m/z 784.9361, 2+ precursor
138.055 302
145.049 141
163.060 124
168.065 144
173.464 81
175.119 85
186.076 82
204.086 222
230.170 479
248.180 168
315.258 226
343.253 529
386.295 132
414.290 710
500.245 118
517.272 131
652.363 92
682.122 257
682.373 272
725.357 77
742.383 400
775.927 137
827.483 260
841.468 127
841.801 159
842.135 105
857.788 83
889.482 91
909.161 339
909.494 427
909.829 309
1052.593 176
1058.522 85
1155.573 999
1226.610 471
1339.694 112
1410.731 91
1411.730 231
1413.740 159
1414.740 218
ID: [TMT6plex]-LAPSTQPGAPASSR (good)
PTMs: a TMT 6/10/11-plex tag on the N-terminus
Precursor mass error: +3.5 ppm
Cleavages seen: 6 of 13
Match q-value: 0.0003
Organism: Chaetomium thermophilum
Neutral mass: 1567.858 Da
Order not shown by the fragments: S4-Q6, P7-A9, P10-S13
Annotation:
138.055 302 n/a
145.049 141 n/a
163.060 124 n/a
168.065 144 n/a
173.464 81 n/a
175.119 85 y1+
186.076 82 n/a
204.086 222 n/a
230.170 479 tag ion
248.180 168 n/a
315.258 226 a1+
343.253 529 b1+
386.295 132 a2+
414.290 710 b2+
500.245 118 y5-NH3+
517.272 131 y5+
652.363 92 n/a
682.122 257 n/a
682.373 272 n/a
725.357 77 y8-NH3+
742.383 400 y8+
775.927 137 parent-H2O++
827.483 260 b6+
841.468 127 n/a
841.801 159 n/a
842.135 105 n/a
857.788 83 n/a
889.482 91 n/a
909.161 339 n/a
909.494 427 n/a
909.829 309 n/a
1052.593 176 b9+
1058.522 85 y11+
1155.573 999 y12+
1226.610 471 y13+
1339.694 112 n/a
1410.731 91 n/a
1411.730 231 n/a
1413.740 159 n/a
1414.740 218 n/a

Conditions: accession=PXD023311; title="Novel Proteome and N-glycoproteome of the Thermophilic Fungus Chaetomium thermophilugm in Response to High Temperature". Derived from Thermochaetoides thermophila. For digestion, trypsin was used. Instrument and fragmentation method: Q Exactive Plus, HCD.